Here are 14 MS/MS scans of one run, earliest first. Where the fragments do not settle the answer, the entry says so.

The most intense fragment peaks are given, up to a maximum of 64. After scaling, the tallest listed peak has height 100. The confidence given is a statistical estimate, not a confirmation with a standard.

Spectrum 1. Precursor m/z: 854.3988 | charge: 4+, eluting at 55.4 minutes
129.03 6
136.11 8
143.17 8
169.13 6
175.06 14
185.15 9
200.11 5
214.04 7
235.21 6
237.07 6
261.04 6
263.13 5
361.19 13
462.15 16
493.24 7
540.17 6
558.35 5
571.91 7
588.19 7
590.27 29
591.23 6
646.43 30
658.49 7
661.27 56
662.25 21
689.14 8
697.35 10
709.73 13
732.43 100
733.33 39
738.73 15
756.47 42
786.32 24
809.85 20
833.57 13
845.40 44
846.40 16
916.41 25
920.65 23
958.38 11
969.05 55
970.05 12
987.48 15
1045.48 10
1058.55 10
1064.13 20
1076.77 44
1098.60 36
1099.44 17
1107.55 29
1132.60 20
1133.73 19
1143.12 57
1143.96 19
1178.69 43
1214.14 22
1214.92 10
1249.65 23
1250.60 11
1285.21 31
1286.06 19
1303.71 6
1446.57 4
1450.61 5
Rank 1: MEAERLAQMQQLSHQDDDSAAAAALAAQTGER via the M+1 peak (prob. 90%)
Mods: none | Theoretical neutral mass: 3412.5736 Da | Measured neutral mass: 3413.566 Da (M+1 peak) | Residues the ladder does not order: M1-E2, A3-D18, G30-E31
Ion assignments:
129.03 6 ?
136.11 8 ?
143.17 8 ?
169.13 6 ?
175.06 14 y1
185.15 9 ?
200.11 5 ?
214.04 7 ?
235.21 6 ?
237.07 6 ?
261.04 6 b2
263.13 5 ?
361.19 13 y3
462.15 16 y4
493.24 7 ?
540.17 6 ?
558.35 5 ?
571.91 7 ?
588.19 7 ?
590.27 29 y5
591.23 6 y5 M+1
646.43 30 ?
658.49 7 ?
661.27 56 y6
662.25 21 y6 M+1
689.14 8 ?
697.35 10 ?
709.73 13 b18+++
732.43 100 y7
733.33 39 y7 M+1
738.73 15 b19+++
756.47 42 ?
786.32 24 b21+++
809.85 20 b22+++
833.57 13 b23+++
845.40 44 y8
846.40 16 y8 M+1
916.41 25 y9
920.65 23 ?
958.38 11 ?
969.05 55 ?
970.05 12 ?
987.48 15 y10
1045.48 10 ?
1058.55 10 y11
1064.13 20 b18++
1076.77 44 ?
1098.60 36 b19-H2O++
1099.44 17 ?
1107.55 29 b19++
1132.60 20 ?
1133.73 19 ?
1143.12 57 b20++
1143.96 19 ?
1178.69 43 b21++
1214.14 22 b22++
1214.92 10 ?
1249.65 23 b23++
1250.60 11 ?
1285.21 31 b24++
1286.06 19 ?
1303.71 6 ?
1446.57 4 ?
1450.61 5 ?

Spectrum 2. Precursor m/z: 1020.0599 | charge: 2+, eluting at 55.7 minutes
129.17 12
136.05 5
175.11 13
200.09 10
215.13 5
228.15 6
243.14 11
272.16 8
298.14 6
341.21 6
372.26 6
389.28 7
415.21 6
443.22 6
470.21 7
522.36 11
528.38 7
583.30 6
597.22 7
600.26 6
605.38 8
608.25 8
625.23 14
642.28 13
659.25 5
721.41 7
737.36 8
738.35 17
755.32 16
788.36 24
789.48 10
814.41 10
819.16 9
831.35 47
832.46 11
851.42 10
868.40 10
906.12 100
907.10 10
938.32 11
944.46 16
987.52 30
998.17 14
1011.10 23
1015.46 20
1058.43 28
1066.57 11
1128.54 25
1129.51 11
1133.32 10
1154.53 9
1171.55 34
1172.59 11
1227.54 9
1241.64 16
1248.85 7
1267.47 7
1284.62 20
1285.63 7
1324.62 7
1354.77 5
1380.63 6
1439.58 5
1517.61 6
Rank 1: ITANQNLIIAGVPESEK[+43.0058]AK (prob. 85%)
Mods: carbamylation on K17 | Theoretical neutral mass: 2038.1059 Da | Measured neutral mass: 2038.105 Da | Residues the ladder does not order: I1-T2, A3-Q5, G11-V12, P13-E14, S15-E16, K17-K19
Ion assignments:
129.17 12 ?
136.05 5 ?
175.11 13 ?
200.09 10 y2-H2O
215.13 5 b2
228.15 6 ?
243.14 11 ?
272.16 8 ?
298.14 6 ?
341.21 6 ?
372.26 6 ?
389.28 7 y3
415.21 6 ?
443.22 6 ?
470.21 7 ?
522.36 11 ?
528.38 7 b5
583.30 6 ?
597.22 7 ?
600.26 6 ?
605.38 8 y5
608.25 8 ?
625.23 14 b6-NH3
642.28 13 b6
659.25 5 ?
721.41 7 ?
737.36 8 b7-H2O
738.35 17 b7-NH3
755.32 16 b7
788.36 24 ?
789.48 10 ?
814.41 10 y7-NH3
819.16 9 ?
831.35 47 y7
832.46 11 y7 M+1
851.42 10 b8-NH3
868.40 10 b8
906.12 100 ?
907.10 10 ?
938.32 11 ?
944.46 16 ?
987.52 30 y9
998.17 14 ?
1011.10 23 parent-H2O++
1015.46 20 ?
1058.43 28 y10
1066.57 11 ?
1128.54 25 ?
1129.51 11 ?
1133.32 10 ?
1154.53 9 y11-NH3
1171.55 34 y11
1172.59 11 y11 M+1
1227.54 9 ?
1241.64 16 ?
1248.85 7 ?
1267.47 7 ?
1284.62 20 y12
1285.63 7 y12 M+1
1324.62 7 ?
1354.77 5 ?
1380.63 6 y13-NH3
1439.58 5 ?
1517.61 6 ?

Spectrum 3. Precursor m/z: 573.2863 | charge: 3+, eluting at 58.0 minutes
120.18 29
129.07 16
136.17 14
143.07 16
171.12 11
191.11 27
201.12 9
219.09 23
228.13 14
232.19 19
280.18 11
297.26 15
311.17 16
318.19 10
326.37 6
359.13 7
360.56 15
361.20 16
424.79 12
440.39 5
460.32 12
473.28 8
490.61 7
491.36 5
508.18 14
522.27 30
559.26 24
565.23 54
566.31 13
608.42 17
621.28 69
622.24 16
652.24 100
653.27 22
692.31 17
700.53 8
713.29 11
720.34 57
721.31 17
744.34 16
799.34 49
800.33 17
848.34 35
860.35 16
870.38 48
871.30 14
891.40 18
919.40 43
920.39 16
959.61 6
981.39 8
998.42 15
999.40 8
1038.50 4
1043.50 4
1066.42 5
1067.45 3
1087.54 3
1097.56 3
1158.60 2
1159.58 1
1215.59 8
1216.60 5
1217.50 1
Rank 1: RW[+15.9949]YVVQAFSGFEGR (prob. 75%)
Measured neutral mass: 1716.837 Da
Ion assignments:
120.18 29 imm F
129.07 16 a1
136.17 14 imm Y
143.07 16 ?
171.12 11 ?
191.11 27 ?
201.12 9 ?
219.09 23 ?
228.13 14 ?
232.19 19 y2
280.18 11 ?
297.26 15 ?
311.17 16 b4++
318.19 10 ?
326.37 6 ?
359.13 7 b2
360.56 15 b5++
361.20 16 y3
424.79 12 b6++
440.39 5 ?
460.32 12 b7++
473.28 8 ?
490.61 7 y9-H2O++
491.36 5 ?
508.18 14 y4
522.27 30 b3
559.26 24 ?
565.23 54 y5
566.31 13 y5 M+1
608.42 17 ?
621.28 69 b4
622.24 16 b4 M+1
652.24 100 y6
653.27 22 y6 M+1
692.31 17 a5
700.53 8 ?
713.29 11 ?
720.34 57 b5
721.31 17 b5 M+1
744.34 16 b12++
799.34 49 y7
800.33 17 y7 M+1
848.34 35 b6
860.35 16 ?
870.38 48 y8
871.30 14 y8 M+1
891.40 18 ?
919.40 43 b7
920.39 16 b7 M+1
959.61 6 ?
981.39 8 y9-NH3
998.42 15 y9
999.40 8 y9 M+1
1038.50 4 ?
1043.50 4 ?
1066.42 5 b8
1067.45 3 b8 M+1
1087.54 3 ?
1097.56 3 y10
1158.60 2 ?
1159.58 1 ?
1215.59 8 ?
1216.60 5 ?
1217.50 1 ?

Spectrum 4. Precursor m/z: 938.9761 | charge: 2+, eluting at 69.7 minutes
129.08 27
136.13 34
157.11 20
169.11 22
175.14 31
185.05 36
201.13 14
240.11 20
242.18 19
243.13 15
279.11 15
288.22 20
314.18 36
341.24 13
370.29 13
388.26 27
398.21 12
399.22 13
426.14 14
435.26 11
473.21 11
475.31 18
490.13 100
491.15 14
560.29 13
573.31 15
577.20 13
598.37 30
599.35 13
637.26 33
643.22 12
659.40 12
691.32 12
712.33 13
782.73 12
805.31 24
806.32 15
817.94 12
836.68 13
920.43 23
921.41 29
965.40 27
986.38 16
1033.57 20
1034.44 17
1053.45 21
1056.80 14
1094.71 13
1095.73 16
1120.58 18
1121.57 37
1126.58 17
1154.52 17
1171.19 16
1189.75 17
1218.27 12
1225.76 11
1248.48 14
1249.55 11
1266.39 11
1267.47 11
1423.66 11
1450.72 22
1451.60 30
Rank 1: ALEINSQSLDN[+0.9840]NAAFIR (prob. 55%); alternatively ALEIN[+0.9840]SQSLDNNAAFIR (prob. 15%); alternatively ALEINSQ[+0.9840]SLDNNAAFIR (prob. 15%); alternatively ALEINSQSLDNN[+0.9840]AAFIR (prob. 15%)
The peaks do not settle the modification site.
Measured neutral mass: 1875.938 Da
Ion assignments for the leading candidate:
129.08 27 ?
136.13 34 ?
157.11 20 a2 or y1-H2O
169.11 22 ?
175.14 31 y1
185.05 36 b2
201.13 14 ?
240.11 20 ?
242.18 19 ?
243.13 15 ?
279.11 15 ?
288.22 20 y2
314.18 36 b3
341.24 13 ?
370.29 13 ?
388.26 27 ?
398.21 12 ?
399.22 13 a4
426.14 14 ?
435.26 11 y3
473.21 11 ?
475.31 18 ?
490.13 100 ?
491.15 14 ?
560.29 13 y5-NH3
573.31 15 ?
577.20 13 ?
598.37 30 ?
599.35 13 ?
637.26 33 ?
643.22 12 ?
659.40 12 ?
691.32 12 y6
712.33 13 ?
782.73 12 ?
805.31 24 ?
806.32 15 ?
817.94 12 ?
836.68 13 ?
920.43 23 ?
921.41 29 y8
965.40 27 ?
986.38 16 ?
1033.57 20 ?
1034.44 17 ?
1053.45 21 b10-H2O
1056.80 14 ?
1094.71 13 ?
1095.73 16 ?
1120.58 18 ?
1121.57 37 y10
1126.58 17 ?
1154.52 17 ?
1171.19 16 ?
1189.75 17 ?
1218.27 12 ?
1225.76 11 ?
1248.48 14 ?
1249.55 11 ?
1266.39 11 ?
1267.47 11 ?
1423.66 11 ?
1450.72 22 y13
1451.60 30 ?

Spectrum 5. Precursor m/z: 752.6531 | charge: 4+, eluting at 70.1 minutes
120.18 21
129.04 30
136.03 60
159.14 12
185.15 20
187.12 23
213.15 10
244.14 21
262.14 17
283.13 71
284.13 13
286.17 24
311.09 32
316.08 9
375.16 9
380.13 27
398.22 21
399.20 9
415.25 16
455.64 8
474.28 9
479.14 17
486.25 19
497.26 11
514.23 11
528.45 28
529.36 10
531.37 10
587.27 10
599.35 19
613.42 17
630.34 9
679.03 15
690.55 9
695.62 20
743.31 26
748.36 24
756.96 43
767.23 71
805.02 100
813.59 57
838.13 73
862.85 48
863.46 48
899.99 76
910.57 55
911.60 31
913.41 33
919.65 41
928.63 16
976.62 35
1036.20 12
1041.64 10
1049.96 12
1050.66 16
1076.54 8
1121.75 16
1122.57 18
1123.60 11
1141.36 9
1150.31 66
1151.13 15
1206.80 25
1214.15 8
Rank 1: YFSVVIGGDDVQN[+0.9840]KKPHPDPLLLVAER (prob. 55%); alternatively YFSVVIGGDDVQ[+0.9840]NKKPHPDPLLLVAER (prob. 30%)
The peaks do not settle the modification site.
Measured neutral mass: 3006.583 Da
Ion assignments for the leading candidate:
120.18 21 imm F
129.04 30 ?
136.03 60 imm Y
159.14 12 ?
185.15 20 ?
187.12 23 ?
213.15 10 ?
244.14 21 ?
262.14 17 ?
283.13 71 a2
284.13 13 ?
286.17 24 y2-H2O
311.09 32 b2
316.08 9 ?
375.16 9 y3
380.13 27 b3-H2O
398.22 21 b3
399.20 9 ?
415.25 16 ?
455.64 8 ?
474.28 9 y4
479.14 17 b4-H2O
486.25 19 ?
497.26 11 b4
514.23 11 ?
528.45 28 ?
529.36 10 ?
531.37 10 ?
587.27 10 y5
599.35 19 ?
613.42 17 ?
630.34 9 y11++
679.03 15 y12++
690.55 9 ?
695.62 20 ?
743.31 26 y13++
748.36 24 ?
756.96 43 ?
767.23 71 y21+++
805.02 100 y22+++
813.59 57 y7
838.13 73 y23+++
862.85 48 ?
863.46 48 ?
899.99 76 y25+++
910.57 55 y8
911.60 31 y8 M+1
913.41 33 ?
919.65 41 ?
928.63 16 y16++
976.62 35 ?
1036.20 12 ?
1041.64 10 ?
1049.96 12 b19++
1050.66 16 ?
1076.54 8 ?
1121.75 16 y20++
1122.57 18 y10
1123.60 11 y10 M+1
1141.36 9 ?
1150.31 66 y21++
1151.13 15 ?
1206.80 25 y22++
1214.15 8 ?

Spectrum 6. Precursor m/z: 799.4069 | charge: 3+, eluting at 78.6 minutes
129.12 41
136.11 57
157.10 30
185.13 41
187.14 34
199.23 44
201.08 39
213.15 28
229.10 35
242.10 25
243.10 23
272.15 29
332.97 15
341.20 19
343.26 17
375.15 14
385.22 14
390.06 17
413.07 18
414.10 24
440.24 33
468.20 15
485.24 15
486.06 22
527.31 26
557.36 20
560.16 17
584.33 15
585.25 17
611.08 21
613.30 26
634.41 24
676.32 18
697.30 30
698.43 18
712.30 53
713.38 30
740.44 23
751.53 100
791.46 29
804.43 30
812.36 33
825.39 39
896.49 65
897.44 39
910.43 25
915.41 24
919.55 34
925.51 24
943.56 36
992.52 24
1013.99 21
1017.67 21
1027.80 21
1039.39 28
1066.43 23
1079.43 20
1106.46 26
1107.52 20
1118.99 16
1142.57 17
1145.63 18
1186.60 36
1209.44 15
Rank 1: AEAGAGTTEPNQPQAEALLGARNK via the M+2 peak (prob. 60%); alternatively AEAGAGTTEPN[+0.9840]QPQAEALLGARNK via the M+1 peak (prob. 15%)
A deamidated peptide is hard to tell from a heavier isotope of the unmodified one.
Measured neutral mass: 2395.199 Da (M+2 peak)
Ion assignments for the leading candidate:
129.12 41 y1-H2O
136.11 57 ?
157.10 30 ?
185.13 41 ?
187.14 34 ?
199.23 44 ?
201.08 39 b2
213.15 28 ?
229.10 35 ?
242.10 25 ?
243.10 23 ?
272.15 29 b3
332.97 15 ?
341.20 19 ?
343.26 17 ?
375.15 14 ?
385.22 14 ?
390.06 17 ?
413.07 18 ?
414.10 24 ?
440.24 33 ?
468.20 15 ?
485.24 15 ?
486.06 22 ?
527.31 26 y5-H2O
557.36 20 ?
560.16 17 ?
584.33 15 ?
585.25 17 ?
611.08 21 ?
613.30 26 ?
634.41 24 y12++
676.32 18 ?
697.30 30 ?
698.43 18 ?
712.30 53 b15++
713.38 30 ?
740.44 23 ?
751.53 100 ?
791.46 29 ?
804.43 30 y15++
812.36 33 b17++
825.39 39 ?
896.49 65 ?
897.44 39 ?
910.43 25 ?
915.41 24 ?
919.55 34 ?
925.51 24 b19++
943.56 36 ?
992.52 24 ?
1013.99 21 ?
1017.67 21 ?
1027.80 21 ?
1039.39 28 ?
1066.43 23 ?
1079.43 20 ?
1106.46 26 ?
1107.52 20 ?
1118.99 16 ?
1142.57 17 ?
1145.63 18 ?
1186.60 36 ?
1209.44 15 ?

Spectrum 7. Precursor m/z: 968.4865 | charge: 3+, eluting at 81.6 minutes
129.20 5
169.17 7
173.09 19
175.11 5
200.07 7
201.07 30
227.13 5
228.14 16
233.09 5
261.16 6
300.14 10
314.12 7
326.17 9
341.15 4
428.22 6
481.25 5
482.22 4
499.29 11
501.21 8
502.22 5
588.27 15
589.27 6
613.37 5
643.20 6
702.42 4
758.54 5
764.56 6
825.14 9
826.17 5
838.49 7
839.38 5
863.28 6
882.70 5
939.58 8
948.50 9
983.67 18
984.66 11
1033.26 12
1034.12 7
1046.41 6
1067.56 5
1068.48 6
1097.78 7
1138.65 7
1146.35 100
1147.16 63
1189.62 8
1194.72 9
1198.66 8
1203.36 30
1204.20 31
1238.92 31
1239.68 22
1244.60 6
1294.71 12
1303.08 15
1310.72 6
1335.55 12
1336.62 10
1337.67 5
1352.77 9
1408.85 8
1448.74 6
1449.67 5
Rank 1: no confident match
Measured neutral mass: 2902.438 Da

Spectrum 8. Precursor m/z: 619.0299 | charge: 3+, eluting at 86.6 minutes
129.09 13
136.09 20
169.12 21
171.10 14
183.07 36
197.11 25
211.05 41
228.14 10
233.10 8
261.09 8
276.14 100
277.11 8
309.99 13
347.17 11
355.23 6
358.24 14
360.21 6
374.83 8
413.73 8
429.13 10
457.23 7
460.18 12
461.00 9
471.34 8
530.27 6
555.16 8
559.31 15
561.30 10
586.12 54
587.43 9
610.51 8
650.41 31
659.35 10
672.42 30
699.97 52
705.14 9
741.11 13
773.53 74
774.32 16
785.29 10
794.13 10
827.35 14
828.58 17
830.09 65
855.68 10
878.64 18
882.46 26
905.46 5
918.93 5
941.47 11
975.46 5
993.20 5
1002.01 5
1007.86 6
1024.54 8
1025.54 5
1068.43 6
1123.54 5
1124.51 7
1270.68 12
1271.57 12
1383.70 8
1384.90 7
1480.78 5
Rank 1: unknown
Measured neutral mass: 1854.068 Da

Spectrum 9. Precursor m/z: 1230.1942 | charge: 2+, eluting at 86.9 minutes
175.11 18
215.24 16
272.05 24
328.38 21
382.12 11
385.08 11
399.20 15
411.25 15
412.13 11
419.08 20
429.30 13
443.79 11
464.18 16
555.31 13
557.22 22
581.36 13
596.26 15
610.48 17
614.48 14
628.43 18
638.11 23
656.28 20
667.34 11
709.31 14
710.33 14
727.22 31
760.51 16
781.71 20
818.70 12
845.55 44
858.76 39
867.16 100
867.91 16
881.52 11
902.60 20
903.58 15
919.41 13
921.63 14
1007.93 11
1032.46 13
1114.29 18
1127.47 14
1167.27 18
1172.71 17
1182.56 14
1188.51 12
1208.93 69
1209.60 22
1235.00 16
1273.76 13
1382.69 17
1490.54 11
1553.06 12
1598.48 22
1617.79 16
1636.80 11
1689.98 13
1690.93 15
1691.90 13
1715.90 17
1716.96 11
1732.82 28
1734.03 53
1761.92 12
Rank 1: TLLTQVAPPGVTAHVVDVAK[+43.0058]MIR (prob. 40%)
Measured neutral mass: 2458.374 Da
Ion assignments:
175.11 18 y1
215.24 16 ?
272.05 24 ?
328.38 21 ?
382.12 11 ?
385.08 11 ?
399.20 15 ?
411.25 15 b4-H2O
412.13 11 ?
419.08 20 y3
429.30 13 b4
443.79 11 ?
464.18 16 ?
555.31 13 ?
557.22 22 b5
581.36 13 ?
596.26 15 ?
610.48 17 ?
614.48 14 ?
628.43 18 ?
638.11 23 ?
656.28 20 b6
667.34 11 ?
709.31 14 b7-H2O
710.33 14 b7-NH3
727.22 31 b7
760.51 16 ?
781.71 20 ?
818.70 12 ?
845.55 44 ?
858.76 39 ?
867.16 100 y16++
867.91 16 ?
881.52 11 ?
902.60 20 y17++
903.58 15 ?
919.41 13 ?
921.63 14 ?
1007.93 11 ?
1032.46 13 ?
1114.29 18 ?
1127.47 14 ?
1167.27 18 ?
1172.71 17 ?
1182.56 14 ?
1188.51 12 ?
1208.93 69 ?
1209.60 22 ?
1235.00 16 ?
1273.76 13 ?
1382.69 17 y12
1490.54 11 ?
1553.06 12 ?
1598.48 22 ?
1617.79 16 y15-H2O
1636.80 11 ?
1689.98 13 ?
1690.93 15 ?
1691.90 13 ?
1715.90 17 ?
1716.96 11 ?
1732.82 28 y16
1734.03 53 ?
1761.92 12 ?

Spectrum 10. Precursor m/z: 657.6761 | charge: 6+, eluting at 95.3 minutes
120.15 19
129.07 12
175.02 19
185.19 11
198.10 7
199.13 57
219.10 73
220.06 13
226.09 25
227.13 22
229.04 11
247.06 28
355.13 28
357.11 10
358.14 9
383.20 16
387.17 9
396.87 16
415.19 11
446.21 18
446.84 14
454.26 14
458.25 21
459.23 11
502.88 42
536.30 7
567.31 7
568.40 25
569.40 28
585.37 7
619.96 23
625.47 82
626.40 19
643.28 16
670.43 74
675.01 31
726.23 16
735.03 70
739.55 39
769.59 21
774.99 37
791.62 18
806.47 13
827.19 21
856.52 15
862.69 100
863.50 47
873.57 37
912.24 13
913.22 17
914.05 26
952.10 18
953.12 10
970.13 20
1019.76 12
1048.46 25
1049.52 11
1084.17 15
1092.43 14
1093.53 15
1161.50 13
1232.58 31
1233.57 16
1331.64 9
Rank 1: LHK[+43.0058]AHYVLMNVEAPQEVIDELETTFRFNDAVIR (prob. 80%)
Measured neutral mass: 3940.013 Da
Ion assignments:
120.15 19 imm F
129.07 12 ?
175.02 19 y1
185.19 11 ?
198.10 7 ?
199.13 57 ?
219.10 73 ?
220.06 13 ?
226.09 25 ?
227.13 22 ?
229.04 11 ?
247.06 28 b4++
355.13 28 ?
357.11 10 ?
358.14 9 ?
383.20 16 ?
387.17 9 y3
396.87 16 ?
415.19 11 ?
446.21 18 ?
446.84 14 b7++
454.26 14 ?
458.25 21 y4
459.23 11 ?
502.88 42 ?
536.30 7 ?
567.31 7 ?
568.40 25 ?
569.40 28 ?
585.37 7 ?
619.96 23 y10++
625.47 82 ?
626.40 19 ?
643.28 16 ?
670.43 74 y11++ or y6-NH3
675.01 31 ?
726.23 16 ?
735.03 70 y12++
739.55 39 ?
769.59 21 ?
774.99 37 ?
791.62 18 y13++
806.47 13 ?
827.19 21 ?
856.52 15 ?
862.69 100 ?
863.50 47 ?
873.57 37 ?
912.24 13 ?
913.22 17 ?
914.05 26 ?
952.10 18 ?
953.12 10 ?
970.13 20 y16++
1019.76 12 y17++
1048.46 25 ?
1049.52 11 ?
1084.17 15 y18++
1092.43 14 ?
1093.53 15 ?
1161.50 13 ?
1232.58 31 y21++ or b10-H2O
1233.57 16 ?
1331.64 9 b11-H2O

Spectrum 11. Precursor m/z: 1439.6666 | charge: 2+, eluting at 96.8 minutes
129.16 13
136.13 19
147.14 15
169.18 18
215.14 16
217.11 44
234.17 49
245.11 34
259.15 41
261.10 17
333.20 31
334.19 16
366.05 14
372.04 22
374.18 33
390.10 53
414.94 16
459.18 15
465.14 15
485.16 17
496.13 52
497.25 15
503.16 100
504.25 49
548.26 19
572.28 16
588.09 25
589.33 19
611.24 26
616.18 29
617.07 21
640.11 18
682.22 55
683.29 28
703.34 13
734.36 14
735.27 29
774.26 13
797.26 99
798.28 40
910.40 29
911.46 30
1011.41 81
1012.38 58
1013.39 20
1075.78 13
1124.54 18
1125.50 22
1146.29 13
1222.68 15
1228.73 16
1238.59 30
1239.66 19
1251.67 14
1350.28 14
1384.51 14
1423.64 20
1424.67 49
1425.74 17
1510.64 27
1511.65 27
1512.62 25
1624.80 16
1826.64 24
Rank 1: LMEEISYDASDLSGQN[+0.9840]ITIDADYVSK (prob. 70%); alternatively LMEEISYDASDLSGQ[+0.9840]NITIDADYVSK (prob. 20%)
The peaks do not settle the modification site.
Measured neutral mass: 2877.319 Da
Ion assignments for the leading candidate:
129.16 13 ?
136.13 19 imm Y
147.14 15 y1
169.18 18 ?
215.14 16 ?
217.11 44 a2
234.17 49 y2
245.11 34 b2
259.15 41 ?
261.10 17 ?
333.20 31 y3
334.19 16 ?
366.05 14 ?
372.04 22 ?
374.18 33 b3
390.10 53 ?
414.94 16 ?
459.18 15 ?
465.14 15 ?
485.16 17 b4-H2O
496.13 52 y4
497.25 15 y4 M+1
503.16 100 b4
504.25 49 ?
548.26 19 ?
572.28 16 ?
588.09 25 ?
589.33 19 ?
611.24 26 y5
616.18 29 b5
617.07 21 ?
640.11 18 ?
682.22 55 y6
683.29 28 y6 M+1
703.34 13 b6
734.36 14 ?
735.27 29 ?
774.26 13 ?
797.26 99 y7
798.28 40 y7 M+1
910.40 29 y8
911.46 30 ?
1011.41 81 y9
1012.38 58 y9 M+1
1013.39 20 ?
1075.78 13 ?
1124.54 18 y10
1125.50 22 ?
1146.29 13 ?
1222.68 15 ?
1228.73 16 ?
1238.59 30 ?
1239.66 19 ?
1251.67 14 ?
1350.28 14 ?
1384.51 14 ?
1423.64 20 ?
1424.67 49 y13
1425.74 17 y13 M+1
1510.64 27 ?
1511.65 27 y14 or b14
1512.62 25 ?
1624.80 16 y15
1826.64 24 ?

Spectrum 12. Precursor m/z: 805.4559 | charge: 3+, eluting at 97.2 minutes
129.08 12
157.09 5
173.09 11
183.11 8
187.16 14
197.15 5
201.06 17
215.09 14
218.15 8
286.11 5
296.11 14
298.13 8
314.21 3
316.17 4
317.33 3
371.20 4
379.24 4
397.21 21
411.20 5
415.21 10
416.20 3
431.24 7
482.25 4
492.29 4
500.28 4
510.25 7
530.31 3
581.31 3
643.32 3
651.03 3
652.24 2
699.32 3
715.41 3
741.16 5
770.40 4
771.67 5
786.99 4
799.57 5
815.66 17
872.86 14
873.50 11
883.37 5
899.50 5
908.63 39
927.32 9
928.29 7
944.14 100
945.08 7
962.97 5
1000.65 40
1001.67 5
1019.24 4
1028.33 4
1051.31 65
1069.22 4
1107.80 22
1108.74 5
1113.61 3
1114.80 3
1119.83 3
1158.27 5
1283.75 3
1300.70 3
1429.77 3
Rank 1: unidentified
Measured neutral mass: 2413.346 Da

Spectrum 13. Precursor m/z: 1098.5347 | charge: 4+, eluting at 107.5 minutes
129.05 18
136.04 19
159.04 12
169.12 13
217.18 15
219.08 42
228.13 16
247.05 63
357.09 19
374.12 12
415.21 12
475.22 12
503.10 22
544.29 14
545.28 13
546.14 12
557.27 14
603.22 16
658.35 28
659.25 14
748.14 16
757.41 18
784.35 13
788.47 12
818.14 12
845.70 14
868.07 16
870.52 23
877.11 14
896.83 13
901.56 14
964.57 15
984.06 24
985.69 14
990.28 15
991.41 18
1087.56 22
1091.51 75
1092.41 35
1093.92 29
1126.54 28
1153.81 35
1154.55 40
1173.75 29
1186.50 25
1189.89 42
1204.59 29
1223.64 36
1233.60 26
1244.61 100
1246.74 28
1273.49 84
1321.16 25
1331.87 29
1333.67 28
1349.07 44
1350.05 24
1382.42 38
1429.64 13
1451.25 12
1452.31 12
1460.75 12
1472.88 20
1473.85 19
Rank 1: VFVGGLSPDTSEEQIKEYFGAFGEIENIELPMDTKTNER via the M+1 peak (prob. 90%)
Mods: none | Theoretical neutral mass: 4389.0999 Da | Measured neutral mass: 4390.110 Da (M+1 peak) | Residues the ladder does not order: V1-F2, G4-L6, T10-I25, E26-I28, P31-R39
Ion assignments:
129.05 18 ?
136.04 19 imm Y
159.04 12 ?
169.12 13 ?
217.18 15 ?
219.08 42 a2
228.13 16 ?
247.05 63 b2
357.09 19 ?
374.12 12 ?
415.21 12 ?
475.22 12 ?
503.10 22 ?
544.29 14 ?
545.28 13 ?
546.14 12 ?
557.27 14 ?
603.22 16 ?
658.35 28 ?
659.25 14 ?
748.14 16 ?
757.41 18 b8
784.35 13 ?
788.47 12 ?
818.14 12 ?
845.70 14 y14++
868.07 16 ?
870.52 23 ?
877.11 14 ?
896.83 13 ?
901.56 14 ?
964.57 15 ?
984.06 24 ?
985.69 14 ?
990.28 15 ?
991.41 18 ?
1087.56 22 ?
1091.51 75 y9
1092.41 35 y9 M+1
1093.92 29 parent-H2O++++
1126.54 28 ?
1153.81 35 ?
1154.55 40 ?
1173.75 29 y30+++
1186.50 25 y10-H2O
1189.89 42 ?
1204.59 29 y10
1223.64 36 ?
1233.60 26 ?
1244.61 100 y32+++
1246.74 28 ?
1273.49 84 y33+++
1321.16 25 ?
1331.87 29 ?
1333.67 28 y11
1349.07 44 y36+++
1350.05 24 ?
1382.42 38 y37+++
1429.64 13 b14-NH3 or y12-NH3
1451.25 12 ?
1452.31 12 ?
1460.75 12 ?
1472.88 20 y25++ or b27++
1473.85 19 ?

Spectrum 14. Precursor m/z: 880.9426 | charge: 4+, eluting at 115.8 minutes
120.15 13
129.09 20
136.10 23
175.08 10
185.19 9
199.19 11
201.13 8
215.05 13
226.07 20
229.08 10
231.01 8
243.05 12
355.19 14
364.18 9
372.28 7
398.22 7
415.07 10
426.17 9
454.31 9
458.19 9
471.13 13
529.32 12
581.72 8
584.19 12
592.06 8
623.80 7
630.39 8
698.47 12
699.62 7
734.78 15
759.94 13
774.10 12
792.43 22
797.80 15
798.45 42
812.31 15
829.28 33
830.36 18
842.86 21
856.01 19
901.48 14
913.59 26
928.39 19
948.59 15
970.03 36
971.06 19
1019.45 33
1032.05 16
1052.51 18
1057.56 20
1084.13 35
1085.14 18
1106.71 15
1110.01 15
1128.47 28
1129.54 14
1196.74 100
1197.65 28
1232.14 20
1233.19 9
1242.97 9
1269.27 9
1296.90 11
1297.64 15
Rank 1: AHYVLMNVEAPQEVIDELETTFRFNDAVIR via the M+1 peak (prob. 85%); alternatively AHYVLMNVEAPQ[+0.9840]EVIDELETTFRFNDAVIR (prob. 5%)
A deamidated peptide is hard to tell from a heavier isotope of the unmodified one.
Mods: none | Theoretical neutral mass: 3518.7504 Da | Measured neutral mass: 3519.741 Da (M+1 peak) | Residues the ladder does not order: A1-Y3, M6-N7, P11-Q12, V14-I15, E17-L18, E19-D26, A27-I29
Ion assignments for the leading candidate:
120.15 13 imm F
129.09 20 ?
136.10 23 imm Y
175.08 10 y1
185.19 9 ?
199.19 11 ?
201.13 8 ?
215.05 13 ?
226.07 20 ?
229.08 10 ?
231.01 8 ?
243.05 12 ?
355.19 14 ?
364.18 9 ?
372.28 7 b3
398.22 7 ?
415.07 10 b7++
426.17 9 ?
454.31 9 ?
458.19 9 y4
471.13 13 b4
529.32 12 b9++
581.72 8 ?
584.19 12 b5
592.06 8 ?
623.80 7 ?
630.39 8 ?
698.47 12 ?
699.62 7 ?
734.78 15 y12++
759.94 13 ?
774.10 12 ?
792.43 22 ?
797.80 15 ?
798.45 42 y20+++
812.31 15 b7-NH3
829.28 33 b7
830.36 18 b7 M+1
842.86 21 ?
856.01 19 y14++
901.48 14 ?
913.59 26 y15++
928.39 19 b8
948.59 15 ?
970.03 36 y16++ or b17++
971.06 19 ?
1019.45 33 y17++
1032.05 16 ?
1052.51 18 ?
1057.56 20 b9
1084.13 35 y18++
1085.14 18 ?
1106.71 15 ?
1110.01 15 ?
1128.47 28 b10
1129.54 14 b10 M+1
1196.74 100 y20++
1197.65 28 ?
1232.14 20 y21++
1233.19 9 ?
1242.97 9 ?
1269.27 9 ?
1296.90 11 y22++
1297.64 15 ?

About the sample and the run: Proteolysis: trypsin. For these measurements the instrument was Orbitrap Fusion and fragmentation was done by HCD. Fragment m/z values are accurate only to about 0.5.